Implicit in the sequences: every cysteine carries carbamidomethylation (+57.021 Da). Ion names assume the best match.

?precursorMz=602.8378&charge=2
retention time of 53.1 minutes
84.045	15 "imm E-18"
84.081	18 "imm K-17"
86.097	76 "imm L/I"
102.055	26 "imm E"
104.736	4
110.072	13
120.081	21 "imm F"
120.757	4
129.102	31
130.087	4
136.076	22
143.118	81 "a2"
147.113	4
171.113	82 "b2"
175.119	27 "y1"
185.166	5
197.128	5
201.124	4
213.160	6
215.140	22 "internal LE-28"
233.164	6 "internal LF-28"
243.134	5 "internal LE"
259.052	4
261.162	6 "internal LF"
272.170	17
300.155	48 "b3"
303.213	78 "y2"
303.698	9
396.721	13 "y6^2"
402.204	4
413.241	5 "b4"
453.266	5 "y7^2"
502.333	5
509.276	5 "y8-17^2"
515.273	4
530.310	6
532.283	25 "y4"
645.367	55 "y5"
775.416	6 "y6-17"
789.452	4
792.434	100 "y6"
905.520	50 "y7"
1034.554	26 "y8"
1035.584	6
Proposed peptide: GLELFINDKR
Estimated confidence: almost certain, 99%
Elemental formula: C54H89N15O16
Theoretical neutral mass: 1203.6612 Da
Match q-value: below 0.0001
Source protein: TcaA 4th domain-containing protein (IGS65_005415, A0AAX1JZY9)
Organism: Streptococcus mutans
Measured neutral mass: 1203.661 Da
Residues whose order the peaks leave open: G1-L2, N7-D8

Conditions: The sample was prepared from Streptococcus mutans serotype C. Experimental condition: material: cytoplasmic membrane; medium: Terleckyj defined medium; genotype: srtA deletion. The proteins underwent trypsin digestion. Instrument = Q Exactive HF.